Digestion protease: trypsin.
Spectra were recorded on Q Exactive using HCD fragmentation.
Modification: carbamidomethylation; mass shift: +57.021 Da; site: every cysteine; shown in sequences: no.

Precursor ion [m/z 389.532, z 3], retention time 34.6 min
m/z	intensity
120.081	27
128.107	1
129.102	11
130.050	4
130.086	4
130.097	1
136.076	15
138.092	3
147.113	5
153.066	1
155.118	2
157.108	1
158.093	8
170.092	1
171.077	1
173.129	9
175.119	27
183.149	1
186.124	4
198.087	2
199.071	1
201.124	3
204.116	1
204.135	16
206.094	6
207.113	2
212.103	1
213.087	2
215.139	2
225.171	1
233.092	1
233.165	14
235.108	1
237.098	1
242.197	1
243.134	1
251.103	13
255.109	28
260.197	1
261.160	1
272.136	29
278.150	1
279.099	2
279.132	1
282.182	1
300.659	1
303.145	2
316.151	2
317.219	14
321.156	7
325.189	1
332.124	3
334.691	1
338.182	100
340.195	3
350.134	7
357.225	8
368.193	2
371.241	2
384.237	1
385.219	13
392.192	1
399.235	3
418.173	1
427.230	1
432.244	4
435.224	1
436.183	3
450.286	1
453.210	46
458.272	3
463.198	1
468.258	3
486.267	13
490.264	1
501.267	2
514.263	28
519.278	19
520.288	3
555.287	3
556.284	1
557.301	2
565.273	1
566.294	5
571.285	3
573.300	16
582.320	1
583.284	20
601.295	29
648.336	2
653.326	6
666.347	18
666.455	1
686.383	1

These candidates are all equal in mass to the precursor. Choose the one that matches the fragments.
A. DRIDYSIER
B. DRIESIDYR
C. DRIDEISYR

Option B. b and y ions matched: 3 for A, 9 for B and 4 for C.

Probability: 99%
Fragment annotation: 136.076 [immonium Y], 157.108 [y1-18], 158.093 [y1-17], 173.129 [SI-28 internal], 175.119 [y1], 201.124 [SI internal], 215.139 [IE-28 internal], 243.134 [IE internal], 251.103 [DY-28 internal], 255.109 [b2-17], 272.136 [b2], 279.099 [DY internal], 316.151 [SID internal], 321.156 [y2-17], 338.182 [y2], 357.225 [a3], 368.193 [b3-17], 385.219 [b3], 399.235 [RIE internal], 436.183 [y3-17], 453.210 [y3], 486.267 [a4], 514.263 [b4], 566.294 [y4], 573.300 [a5], 583.284 [b5-18], 601.295 [b5], 653.326 [y5]